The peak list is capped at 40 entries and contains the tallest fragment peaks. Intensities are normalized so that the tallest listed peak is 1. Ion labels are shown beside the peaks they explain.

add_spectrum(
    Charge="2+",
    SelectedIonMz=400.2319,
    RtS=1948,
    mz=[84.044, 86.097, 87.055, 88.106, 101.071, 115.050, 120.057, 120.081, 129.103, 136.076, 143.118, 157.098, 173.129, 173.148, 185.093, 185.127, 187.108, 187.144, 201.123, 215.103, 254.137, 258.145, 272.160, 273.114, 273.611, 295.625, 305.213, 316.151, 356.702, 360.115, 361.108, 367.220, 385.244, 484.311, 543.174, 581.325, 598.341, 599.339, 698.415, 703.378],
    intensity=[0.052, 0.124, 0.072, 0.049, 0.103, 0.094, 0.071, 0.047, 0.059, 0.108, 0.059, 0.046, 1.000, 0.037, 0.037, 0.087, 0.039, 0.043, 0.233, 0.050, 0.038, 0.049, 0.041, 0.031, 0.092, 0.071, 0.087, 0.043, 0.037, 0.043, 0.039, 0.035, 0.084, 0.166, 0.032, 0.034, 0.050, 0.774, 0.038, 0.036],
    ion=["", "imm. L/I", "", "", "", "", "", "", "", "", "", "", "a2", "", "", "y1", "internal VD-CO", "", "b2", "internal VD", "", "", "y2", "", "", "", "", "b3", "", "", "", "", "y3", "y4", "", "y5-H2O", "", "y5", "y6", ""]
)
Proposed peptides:
- TVDVLSR[Label:13C(6)15N(4)] (0.99)
Monoisotopic mass: 798.4475 Da; Precursor error: +2.2 ppm; Intensity explained: 64%; From protein: Cell division cycle 7-related protein kinase (CDC7, O00311); Protein positions: 313-319; Protein's organism: Homo sapiens; Residues the ladder does not order: none

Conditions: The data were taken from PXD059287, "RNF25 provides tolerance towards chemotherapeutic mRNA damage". Sample species: Homo sapiens. Recorded for this sample: strain: HAP1; material: cells; dose: 5 µM; time: 4 hours; extract: diGly (ubiquitin remnant) peptide enrichment. The protein sample was treated with trypsin for digestion. MS/MS on Q Exactive Plus, fragmentation by HCD.